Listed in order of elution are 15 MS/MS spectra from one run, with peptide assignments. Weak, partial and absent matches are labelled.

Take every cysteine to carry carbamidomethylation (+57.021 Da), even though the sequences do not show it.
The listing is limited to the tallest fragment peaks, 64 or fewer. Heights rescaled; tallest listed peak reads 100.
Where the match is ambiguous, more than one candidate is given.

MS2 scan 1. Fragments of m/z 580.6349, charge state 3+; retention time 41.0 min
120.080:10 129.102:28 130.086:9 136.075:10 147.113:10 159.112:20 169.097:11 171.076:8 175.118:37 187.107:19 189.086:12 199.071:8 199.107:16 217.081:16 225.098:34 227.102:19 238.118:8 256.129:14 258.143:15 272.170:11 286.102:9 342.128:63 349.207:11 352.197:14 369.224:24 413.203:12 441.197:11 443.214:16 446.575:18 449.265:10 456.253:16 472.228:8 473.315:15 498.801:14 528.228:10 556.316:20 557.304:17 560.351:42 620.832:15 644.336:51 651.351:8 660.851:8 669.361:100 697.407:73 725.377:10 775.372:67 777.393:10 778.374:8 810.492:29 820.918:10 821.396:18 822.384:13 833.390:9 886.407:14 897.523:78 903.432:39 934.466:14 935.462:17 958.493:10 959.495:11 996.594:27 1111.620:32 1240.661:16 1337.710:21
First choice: VSSEPEDVSIHSGLKR, probability 75%
Identified fragments: 159.11 [a2]; 169.10 [b2-H2O]; 175.12 [y1]; 187.11 [b2]; 189.09 [internal SE-CO]; 199.07 [internal SE-H2O]; 199.11 [internal EP-CO]; 217.08 [internal SE]; 225.10 [internal HS]; 227.10 [internal EP]; 256.13 [b3-H2O]; 258.14 [internal SGL]; 342.13 [internal PED]; 349.21 [y6^2]; 441.20 [internal PEDV]; 449.27 [y8^2]; 473.32 [y4]; 498.80 [y9^2]; 528.23 [internal PEDVS]; 556.32 [y10^2]; 560.35 [y5]; 620.83 [y11^2]; 660.85 [y12-NH3^2]; 669.36 [y12^2]; 697.41 [y6]; 725.38 [y13-NH3^2]; 777.39 [y14^2]; 810.49 [y7]; 820.92 [y15^2]; 897.52 [y8]; 996.59 [y9]; 1111.62 [y10]; 1240.66 [y11]; 1337.71 [y12]

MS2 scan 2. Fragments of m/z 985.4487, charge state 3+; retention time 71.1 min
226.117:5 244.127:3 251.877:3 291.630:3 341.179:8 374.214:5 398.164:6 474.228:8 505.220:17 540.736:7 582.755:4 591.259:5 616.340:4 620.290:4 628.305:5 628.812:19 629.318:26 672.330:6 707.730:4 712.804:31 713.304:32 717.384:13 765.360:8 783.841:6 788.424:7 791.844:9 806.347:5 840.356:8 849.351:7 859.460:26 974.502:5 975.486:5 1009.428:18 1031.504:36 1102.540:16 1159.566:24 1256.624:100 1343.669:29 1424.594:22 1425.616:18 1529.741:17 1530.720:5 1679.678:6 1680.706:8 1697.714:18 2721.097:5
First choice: TDRTPGHEDATQDWSPGAGDAATLEAQR at M+1, probability 99%
Identified fragments: 226.12 [internal PGA]; 244.13 [internal AAT]; 374.21 [y3]; 398.16 [internal PGAGD]; 474.23 [b4]; 505.22 [b9^2]; 540.74 [b10^2]; 582.76 [b11-NH3^2]; 591.26 [b11^2]; 616.34 [y5]; 620.29 [y13-NH3^2]; 628.31 [b6]; 628.81 [y13^2]; 629.32 [y13^2 M+1]; 672.33 [y14^2]; 712.80 [b13^2]; 713.30 [b13^2 M+1]; 717.38 [y6]; 765.36 [b7]; 788.42 [y7]; 840.36 [b15-H2O^2]; 849.35 [b15^2]; 859.46 [y8]; 974.50 [y9]; 1009.43 [b9]; 1031.50 [y10]; 1102.54 [y11]; 1159.57 [y12]; 1256.62 [y13]; 1343.67 [y14]; 1424.59 [b13]; 1529.74 [y15]; 1679.68 [b15-H2O]; 1680.71 [b15-NH3]; 1697.71 [b15]

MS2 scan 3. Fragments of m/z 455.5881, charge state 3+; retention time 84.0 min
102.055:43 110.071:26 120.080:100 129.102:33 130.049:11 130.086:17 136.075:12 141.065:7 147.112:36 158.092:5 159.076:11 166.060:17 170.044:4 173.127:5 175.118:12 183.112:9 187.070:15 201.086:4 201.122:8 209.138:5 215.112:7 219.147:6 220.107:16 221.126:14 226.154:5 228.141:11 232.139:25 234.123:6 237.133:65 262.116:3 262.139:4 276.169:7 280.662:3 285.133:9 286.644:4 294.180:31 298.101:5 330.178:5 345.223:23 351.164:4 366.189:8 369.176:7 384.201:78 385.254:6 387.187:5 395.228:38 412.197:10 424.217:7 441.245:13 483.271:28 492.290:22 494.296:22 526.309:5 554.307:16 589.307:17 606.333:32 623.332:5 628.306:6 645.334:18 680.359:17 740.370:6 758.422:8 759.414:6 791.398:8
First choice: KPTNFGLNFLGR at M+1, probability 99%
Identified fragments: 120.08 [imm. F]; 158.09 [y1-NH3]; 175.12 [y1]; 215.11 [y2-NH3]; 221.13 [b4^2]; 226.15 [b2]; 232.14 [y2]; 345.22 [y3]; 424.22 [b4-NH3]; 441.25 [b4]; 492.29 [y4]; 589.31 [y5-NH3]; 606.33 [y5]; 628.31 [b6-NH3]; 645.33 [b6]; 758.42 [b7]; 759.41 [y7-NH3]

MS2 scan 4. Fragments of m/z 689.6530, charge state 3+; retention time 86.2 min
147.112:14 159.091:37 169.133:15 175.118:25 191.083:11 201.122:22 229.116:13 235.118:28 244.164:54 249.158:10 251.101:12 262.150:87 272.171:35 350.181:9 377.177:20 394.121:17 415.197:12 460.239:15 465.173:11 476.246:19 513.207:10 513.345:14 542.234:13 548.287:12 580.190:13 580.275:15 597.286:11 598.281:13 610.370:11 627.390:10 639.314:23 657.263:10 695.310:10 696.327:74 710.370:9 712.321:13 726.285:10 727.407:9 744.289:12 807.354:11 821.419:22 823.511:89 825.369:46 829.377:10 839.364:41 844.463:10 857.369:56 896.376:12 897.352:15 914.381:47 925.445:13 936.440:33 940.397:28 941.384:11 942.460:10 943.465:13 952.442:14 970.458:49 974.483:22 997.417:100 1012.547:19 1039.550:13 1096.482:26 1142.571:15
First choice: GSPHYDSLLVGDEGYVDSR at M+1, probability 99%
Identified fragments: 175.12 [y1]; 201.12 [internal SL]; 235.12 [internal PH]; 262.15 [y2]; 377.18 [y3]; 476.25 [y4]; 513.21 [internal PHYD]; 542.23 [b5]; 639.31 [y5]; 657.26 [b6]; 696.33 [y6]; 726.29 [b7-H2O]; 744.29 [b7]; 807.35 [y7-H2O]; 825.37 [y7]; 829.38 [a8]; 839.36 [b8-H2O]; 857.37 [b8]; 940.40 [y8]; 942.46 [a9]; 943.47 [a9 M+1]; 952.44 [b9-H2O]; 970.46 [b9]; 997.42 [y9]; 1096.48 [y10]

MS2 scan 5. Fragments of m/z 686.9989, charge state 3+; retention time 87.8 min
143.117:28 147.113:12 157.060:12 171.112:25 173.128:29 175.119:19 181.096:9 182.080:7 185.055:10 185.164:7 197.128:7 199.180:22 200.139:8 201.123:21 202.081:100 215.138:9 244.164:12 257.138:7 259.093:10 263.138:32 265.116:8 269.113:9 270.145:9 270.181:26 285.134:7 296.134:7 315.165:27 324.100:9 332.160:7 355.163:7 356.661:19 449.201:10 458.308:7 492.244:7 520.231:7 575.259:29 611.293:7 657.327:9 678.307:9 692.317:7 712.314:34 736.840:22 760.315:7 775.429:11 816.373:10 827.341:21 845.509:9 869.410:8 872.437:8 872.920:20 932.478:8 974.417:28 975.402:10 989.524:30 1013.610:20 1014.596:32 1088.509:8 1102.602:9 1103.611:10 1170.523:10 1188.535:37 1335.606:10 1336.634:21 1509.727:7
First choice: SNILGTHFTLFDHGCNPK at M+1, probability 99%
Identified fragments: 147.11 [y1]; 185.06 [b2-NH3]; 202.08 [b2]; 244.16 [y2]; 296.13 [internal GTH]; 315.17 [b3]; 356.66 [y6^2]; 575.26 [y5]; 712.31 [y6]; 736.84 [y12^2]; 827.34 [y7]; 974.42 [y8]; 1170.52 [y10-H2O]; 1188.54 [y10]; 1335.61 [y11]

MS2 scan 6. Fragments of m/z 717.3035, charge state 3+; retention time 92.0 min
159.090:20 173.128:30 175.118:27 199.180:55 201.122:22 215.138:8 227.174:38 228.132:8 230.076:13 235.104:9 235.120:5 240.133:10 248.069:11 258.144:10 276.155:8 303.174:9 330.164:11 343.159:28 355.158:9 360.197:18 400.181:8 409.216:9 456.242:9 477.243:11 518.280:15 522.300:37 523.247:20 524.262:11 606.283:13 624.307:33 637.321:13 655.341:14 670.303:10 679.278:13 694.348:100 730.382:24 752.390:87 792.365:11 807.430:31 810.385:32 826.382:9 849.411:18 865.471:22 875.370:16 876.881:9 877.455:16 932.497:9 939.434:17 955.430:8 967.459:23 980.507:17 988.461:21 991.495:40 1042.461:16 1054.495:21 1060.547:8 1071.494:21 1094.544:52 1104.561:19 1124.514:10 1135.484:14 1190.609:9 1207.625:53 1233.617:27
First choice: EKDVESCSCSCIGDLFSR at M+1, probability 99%
Identified fragments: 175.12 [y1]; 240.13 [b2-H2O]; 258.14 [b2]; 355.16 [b3-H2O]; 409.22 [y3]; 522.30 [y4]; 637.32 [y5]; 670.30 [b6-H2O]; 694.35 [y6]; 807.43 [y7]; 967.46 [y8]; 1054.50 [y9]

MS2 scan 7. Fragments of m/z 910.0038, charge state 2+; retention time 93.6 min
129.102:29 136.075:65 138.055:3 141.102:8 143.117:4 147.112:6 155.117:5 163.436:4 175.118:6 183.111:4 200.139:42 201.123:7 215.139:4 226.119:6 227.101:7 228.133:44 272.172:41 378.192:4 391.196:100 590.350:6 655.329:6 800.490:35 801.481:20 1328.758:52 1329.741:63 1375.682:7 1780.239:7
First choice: NLYVPASATTPILVGSSK at M+1, probability 90%
Identified fragments: 129.10 [y1-H2O]; 136.08 [imm. Y]; 147.11 [y1]; 200.14 [a2]; 228.13 [b2]; 378.19 [y4]; 391.20 [b3]; 590.35 [y6]; 800.49 [y8]

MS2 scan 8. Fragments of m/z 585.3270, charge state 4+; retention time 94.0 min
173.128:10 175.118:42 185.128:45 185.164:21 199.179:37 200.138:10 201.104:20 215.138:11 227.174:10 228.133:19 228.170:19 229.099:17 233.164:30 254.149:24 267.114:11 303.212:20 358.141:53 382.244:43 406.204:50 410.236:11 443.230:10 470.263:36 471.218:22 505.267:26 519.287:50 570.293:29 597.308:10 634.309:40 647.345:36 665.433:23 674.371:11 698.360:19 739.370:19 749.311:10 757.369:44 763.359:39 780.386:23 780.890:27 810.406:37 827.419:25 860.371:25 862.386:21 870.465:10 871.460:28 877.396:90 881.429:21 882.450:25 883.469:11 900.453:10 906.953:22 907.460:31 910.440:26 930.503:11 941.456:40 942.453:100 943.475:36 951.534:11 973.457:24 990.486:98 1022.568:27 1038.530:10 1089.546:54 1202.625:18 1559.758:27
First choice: IAIVKPGVPMEIVLNEESDRK at M+1, probability 99%
Identified fragments: 185.13 [b2]; 254.15 [internal PGV]; 303.21 [y2]; 358.14 [internal PME]; 382.24 [internal VKPG]; 505.27 [y4]; 570.29 [internal PMEIV]; 634.31 [y5]; 763.36 [y6]; 780.39 [y13^2]; 780.89 [y13^2 M+1]; 860.37 [y7-NH3]; 877.40 [y7]; 906.95 [y16^2]; 907.46 [y16^2 M+1]; 951.53 [b18-H2O^2]; 973.46 [y8-NH3]; 990.49 [y8]; 1089.55 [y9]; 1202.63 [y10]; 1559.76 [y13]

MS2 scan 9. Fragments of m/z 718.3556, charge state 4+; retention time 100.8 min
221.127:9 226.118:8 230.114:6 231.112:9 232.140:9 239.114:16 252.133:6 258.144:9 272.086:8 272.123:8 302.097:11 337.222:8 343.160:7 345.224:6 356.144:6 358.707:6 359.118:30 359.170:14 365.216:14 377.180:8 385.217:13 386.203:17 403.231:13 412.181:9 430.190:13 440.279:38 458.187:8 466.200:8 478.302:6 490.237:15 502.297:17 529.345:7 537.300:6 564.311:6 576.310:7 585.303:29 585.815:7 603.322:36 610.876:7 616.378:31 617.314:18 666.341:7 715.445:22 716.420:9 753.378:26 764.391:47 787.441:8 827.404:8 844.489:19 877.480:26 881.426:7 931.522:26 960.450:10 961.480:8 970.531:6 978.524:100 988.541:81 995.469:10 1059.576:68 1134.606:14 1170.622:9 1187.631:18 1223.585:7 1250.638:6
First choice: HTPPGILALDN[+0.9840]VHYFAQNQSENYIK, probability 60% or HTPPGILALDNVHYFAQ[+0.9840]NQSENYIK, probability 15% or HTPPGILALDNVHYFAQNQSENYIK at M+1, probability 5%
Either deamidation, or the instrument picked a heavier isotope.
Identified fragments for the leading candidate: 239.11 [b2]; 358.71 [b7^2]; 385.22 [b8-H2O^2]; 490.24 [b5]; 537.30 [y4]; 585.30 [b6-H2O]; 603.32 [b6]; 666.34 [y5]; 716.42 [b7]; 753.38 [y6]; 787.44 [b8]; 881.43 [y7]; 995.47 [y8]

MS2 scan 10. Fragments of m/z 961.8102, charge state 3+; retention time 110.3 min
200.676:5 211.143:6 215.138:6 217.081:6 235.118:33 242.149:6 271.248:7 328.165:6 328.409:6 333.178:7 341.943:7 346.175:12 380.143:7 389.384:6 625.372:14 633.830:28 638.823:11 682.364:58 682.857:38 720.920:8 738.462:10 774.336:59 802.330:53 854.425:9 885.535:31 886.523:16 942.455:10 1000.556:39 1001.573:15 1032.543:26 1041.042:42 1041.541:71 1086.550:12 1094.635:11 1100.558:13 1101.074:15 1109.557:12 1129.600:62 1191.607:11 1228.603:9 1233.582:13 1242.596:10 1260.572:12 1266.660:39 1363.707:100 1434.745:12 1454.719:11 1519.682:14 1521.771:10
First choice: LGDSEYHPFTLTSAPHEDFLSLHIR at M+1, probability 99%
Identified fragments: 215.14 [internal TL]; 217.08 [internal SE]; 235.12 [internal HP]; 328.17 [internal PFT-H2O]; 346.18 [internal PFT]; 380.14 [internal SEY]; 625.37 [y5]; 633.83 [y10^2]; 682.36 [y11^2]; 738.46 [y6]; 774.34 [a7]; 802.33 [b7]; 885.54 [y7]; 1000.56 [y8]; 1032.54 [y18-NH3^2]; 1041.04 [y18^2]; 1041.54 [y18^2 M+1]; 1100.56 [y19-H2O^2]; 1101.07 [y19-NH3^2]; 1109.56 [y19^2]; 1129.60 [y9]; 1242.60 [b11-H2O]; 1260.57 [b11]; 1266.66 [y10]; 1363.71 [y11]; 1434.75 [y12]; 1519.68 [b14]; 1521.77 [y13]

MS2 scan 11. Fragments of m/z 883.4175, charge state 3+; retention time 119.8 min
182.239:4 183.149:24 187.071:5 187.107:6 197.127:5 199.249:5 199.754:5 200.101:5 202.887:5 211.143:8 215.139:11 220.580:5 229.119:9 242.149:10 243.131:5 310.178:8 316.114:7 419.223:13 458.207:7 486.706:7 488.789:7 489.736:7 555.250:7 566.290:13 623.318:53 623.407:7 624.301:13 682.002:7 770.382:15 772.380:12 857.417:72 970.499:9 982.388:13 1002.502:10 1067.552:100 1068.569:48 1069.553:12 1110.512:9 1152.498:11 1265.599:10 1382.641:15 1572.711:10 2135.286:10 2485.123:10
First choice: VGWSASTTSM[+15.9949]QLGEEPLSFGFGGTGK at M+1, probability 85% or VGW[+15.9949]SASTTSMQLGEEPLSFGFGGTGK at M+1, probability 5%
The doubt is over which residue is modified.
Identified fragments for the leading candidate: 183.15 [internal PL-CO]; 187.07 [internal GE]; 187.11 [y2-NH3]; 211.14 [internal PL]; 242.15 [internal QL]; 316.11 [internal GEE]; 419.22 [y5]; 566.29 [y6]; 623.32 [y7]; 770.38 [y8]; 857.42 [y9]; 970.50 [y10]; 1067.55 [y11]; 1152.50 [b11]; 1265.60 [b12]; 1382.64 [y14]

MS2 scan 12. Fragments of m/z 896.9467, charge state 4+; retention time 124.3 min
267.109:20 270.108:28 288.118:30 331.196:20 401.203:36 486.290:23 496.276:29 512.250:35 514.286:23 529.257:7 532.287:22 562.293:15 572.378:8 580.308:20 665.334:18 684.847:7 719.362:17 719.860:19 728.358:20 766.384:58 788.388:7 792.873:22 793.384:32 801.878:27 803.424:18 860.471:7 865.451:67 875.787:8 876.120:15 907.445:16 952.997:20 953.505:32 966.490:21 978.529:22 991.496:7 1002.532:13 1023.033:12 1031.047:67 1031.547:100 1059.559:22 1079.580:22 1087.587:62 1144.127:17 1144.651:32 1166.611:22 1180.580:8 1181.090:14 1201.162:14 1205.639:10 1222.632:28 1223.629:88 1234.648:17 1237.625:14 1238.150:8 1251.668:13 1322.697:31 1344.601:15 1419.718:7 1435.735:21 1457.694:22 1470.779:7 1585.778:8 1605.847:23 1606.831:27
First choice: EHTLVKPYQGSGASM[+15.9949]PLWDFVGSTLVTNNYVR at M+2, probability 90%
Identified fragments: 267.11 [b2]; 512.25 [internal PLWD]; 562.29 [b5-H2O]; 580.31 [b5]; 665.33 [y5]; 684.85 [b13^2]; 719.36 [b14-H2O^2]; 719.86 [b14-NH3^2]; 728.36 [b14^2]; 766.38 [y6]; 792.87 [b15-H2O^2]; 801.88 [b15^2]; 865.45 [y7]; 978.53 [y8]; 1079.58 [y9]; 1166.61 [y10]; 1180.58 [b21^2]; 1181.09 [b21^2 M+1]; 1205.64 [y11-H2O]; 1222.63 [b11-H2O]; 1223.63 [y11]; 1322.70 [y12]

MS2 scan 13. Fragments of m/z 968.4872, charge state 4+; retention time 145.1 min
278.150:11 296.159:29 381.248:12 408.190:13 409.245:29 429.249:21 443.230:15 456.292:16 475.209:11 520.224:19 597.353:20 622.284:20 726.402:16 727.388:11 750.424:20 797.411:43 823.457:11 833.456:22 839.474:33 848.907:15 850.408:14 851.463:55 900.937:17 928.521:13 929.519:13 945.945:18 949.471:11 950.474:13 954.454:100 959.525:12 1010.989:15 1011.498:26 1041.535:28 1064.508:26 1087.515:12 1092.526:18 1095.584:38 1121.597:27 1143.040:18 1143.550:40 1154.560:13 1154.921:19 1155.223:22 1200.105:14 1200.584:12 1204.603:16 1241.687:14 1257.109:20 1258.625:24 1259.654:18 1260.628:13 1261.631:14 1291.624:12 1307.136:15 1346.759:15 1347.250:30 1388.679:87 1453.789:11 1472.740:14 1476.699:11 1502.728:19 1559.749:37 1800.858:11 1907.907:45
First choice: TPPLPPFTPFYVDLTYIPNHGNPSYSDIEFFKR at M+1, probability 98%
Identified fragments: 278.15 [b3-H2O]; 296.16 [b3]; 381.25 [a4]; 408.19 [internal PFY]; 409.25 [b4]; 443.23 [internal PPFT]; 520.22 [internal PNHGN]; 597.35 [y4]; 622.28 [internal PFYVD]; 726.40 [y5]; 750.42 [b7]; 833.46 [b8-H2O]; 839.47 [y6]; 848.91 [y14^2]; 851.46 [b8]; 945.95 [y16-NH3^2]; 954.45 [y16^2]; 1010.99 [y17^2]; 1011.50 [y17^2 M+1]; 1041.54 [y8]; 1092.53 [y18^2]; 1095.58 [b10]; 1143.04 [y19^2]; 1143.55 [y19^2 M+1]; 1154.56 [y29^3]; 1204.60 [y9]; 1257.11 [y21^2]; 1291.62 [y10]; 1388.68 [y11]; 1472.74 [b13]; 1502.73 [y12]; 1559.75 [y13]; 1907.91 [y16]

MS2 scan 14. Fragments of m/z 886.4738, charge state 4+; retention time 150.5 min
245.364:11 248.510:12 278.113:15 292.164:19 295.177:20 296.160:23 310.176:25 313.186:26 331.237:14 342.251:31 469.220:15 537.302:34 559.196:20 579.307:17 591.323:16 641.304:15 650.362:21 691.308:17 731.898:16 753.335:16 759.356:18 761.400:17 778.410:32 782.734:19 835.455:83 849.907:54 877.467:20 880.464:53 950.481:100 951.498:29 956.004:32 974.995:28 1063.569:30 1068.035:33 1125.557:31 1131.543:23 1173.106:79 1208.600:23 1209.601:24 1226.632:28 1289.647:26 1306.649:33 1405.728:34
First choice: LIPEIEKELTTVDEENAVIVENLDGQINLYK at M+1, probability 55%
Identified fragments: 292.16 [y2-H2O]; 310.18 [y2]; 537.30 [y4]; 761.40 [y6-NH3]; 835.46 [y7]; 950.48 [y8]; 1063.57 [y9]; 1289.65 [y11-NH3]; 1306.65 [y11]; 1405.73 [y12]

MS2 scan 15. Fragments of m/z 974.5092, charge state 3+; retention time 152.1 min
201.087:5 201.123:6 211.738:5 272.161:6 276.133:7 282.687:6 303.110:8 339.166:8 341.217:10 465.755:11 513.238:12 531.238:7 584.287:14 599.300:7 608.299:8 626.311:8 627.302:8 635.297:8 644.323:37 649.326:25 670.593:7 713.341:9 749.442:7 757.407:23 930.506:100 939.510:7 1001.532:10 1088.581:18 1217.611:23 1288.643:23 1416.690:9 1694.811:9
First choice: ISSQDLLLSLASEFQAESAPALCAAVTK at M+1, probability 90%
Identified fragments: 201.09 [internal AE]; 201.12 [b2]; 272.16 [internal SLA]; 276.13 [internal FQ]; 303.11 [internal CAA]; 465.76 [y9^2]; 513.24 [b5-H2O]; 531.24 [b5]; 584.29 [internal PALCAA]; 626.31 [b6-H2O]; 627.30 [b6-NH3]; 644.32 [b6]; 649.33 [y6]; 757.41 [b7]; 930.51 [y9]; 939.51 [b9-H2O]; 1001.53 [y10]; 1088.58 [y11]; 1217.61 [y12]; 1288.64 [y13]; 1416.69 [y14]

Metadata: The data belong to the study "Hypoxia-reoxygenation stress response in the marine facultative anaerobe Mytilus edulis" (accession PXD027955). In terms of species, the sample is from Mytilus edulis. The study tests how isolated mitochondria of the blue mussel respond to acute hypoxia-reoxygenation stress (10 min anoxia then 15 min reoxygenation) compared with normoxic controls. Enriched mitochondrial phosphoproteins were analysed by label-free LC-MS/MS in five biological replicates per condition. Conditions of this sample: material: digestive gland mitochondria; extract: phosphoprotein enrichment; treatment: hypoxia-reoxygenation (10 min anoxia, 15 min reoxygenation). Proteolytic enzyme: trypsin. Which instrument? Q Exactive.